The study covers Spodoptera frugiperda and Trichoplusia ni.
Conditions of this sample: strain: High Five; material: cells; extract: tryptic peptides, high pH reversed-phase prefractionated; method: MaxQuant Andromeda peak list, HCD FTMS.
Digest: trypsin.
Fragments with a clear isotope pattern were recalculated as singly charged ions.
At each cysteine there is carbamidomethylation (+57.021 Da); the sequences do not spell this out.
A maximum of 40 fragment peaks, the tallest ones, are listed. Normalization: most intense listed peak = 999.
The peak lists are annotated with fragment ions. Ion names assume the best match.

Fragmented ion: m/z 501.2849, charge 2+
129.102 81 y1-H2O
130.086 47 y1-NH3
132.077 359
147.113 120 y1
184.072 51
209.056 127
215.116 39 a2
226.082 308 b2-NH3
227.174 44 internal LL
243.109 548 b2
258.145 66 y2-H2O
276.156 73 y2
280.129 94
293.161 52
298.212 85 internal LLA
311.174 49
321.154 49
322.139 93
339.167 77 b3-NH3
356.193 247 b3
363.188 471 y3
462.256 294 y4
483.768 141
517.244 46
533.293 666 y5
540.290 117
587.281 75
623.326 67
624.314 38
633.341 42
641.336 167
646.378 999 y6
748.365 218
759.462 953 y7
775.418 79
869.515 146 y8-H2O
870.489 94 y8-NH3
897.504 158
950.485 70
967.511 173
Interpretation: NQLLAVSEK (prob. 0.99)
PTMs: none | Molecular formula: C43H76N12O15 | Share of listed intensity explained: 70% | Backbone bonds with an ion: 7 of 8 | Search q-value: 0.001 | Organism: Trichoplusia ni | Stretches of unproven order: N1-Q2